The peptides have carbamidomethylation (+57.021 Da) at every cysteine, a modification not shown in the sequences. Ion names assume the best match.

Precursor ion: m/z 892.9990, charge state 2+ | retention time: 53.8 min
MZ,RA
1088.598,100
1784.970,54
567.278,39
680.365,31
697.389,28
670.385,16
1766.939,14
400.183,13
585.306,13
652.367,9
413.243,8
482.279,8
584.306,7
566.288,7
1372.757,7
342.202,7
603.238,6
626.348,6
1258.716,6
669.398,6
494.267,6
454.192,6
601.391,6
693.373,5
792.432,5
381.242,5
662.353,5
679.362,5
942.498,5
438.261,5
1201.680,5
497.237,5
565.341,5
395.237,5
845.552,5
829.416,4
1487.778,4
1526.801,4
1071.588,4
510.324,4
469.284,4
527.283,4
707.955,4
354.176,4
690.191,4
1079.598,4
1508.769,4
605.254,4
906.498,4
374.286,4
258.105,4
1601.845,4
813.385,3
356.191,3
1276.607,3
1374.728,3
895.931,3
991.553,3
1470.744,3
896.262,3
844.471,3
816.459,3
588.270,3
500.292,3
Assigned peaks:
342.202 → internal-LLD
400.183 → internal-LDNG
413.243 → b4
527.283 → b5
566.288 → b6-H2O
567.278 → b6-NH3
584.306 → b6
601.391 → y5
603.238 → internal-PFNED
669.398 → a7
680.365 → b7-NH3
697.389 → b7
792.432 → y14-NH3++
844.471 → y7
991.553 → y8
1071.588 → y9-NH3
1088.598 → y9
1201.680 → y10
1258.716 → y11
1372.757 → y12
1470.744 → y13-NH3
1487.778 → y13
1508.769 → b14-NH3
Call: ALLDNGLPFNEDLIIK
P(correct): 0.70
Other possibilities: ALLDNGIPFNEDLIIK [0.30]
The I/L forms fit the peaks equally well.

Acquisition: The sample comes from Flavobacterium johnsoniae. Proteolysis was carried out with trypsin. For these measurements the instrument was timsTOF Pro.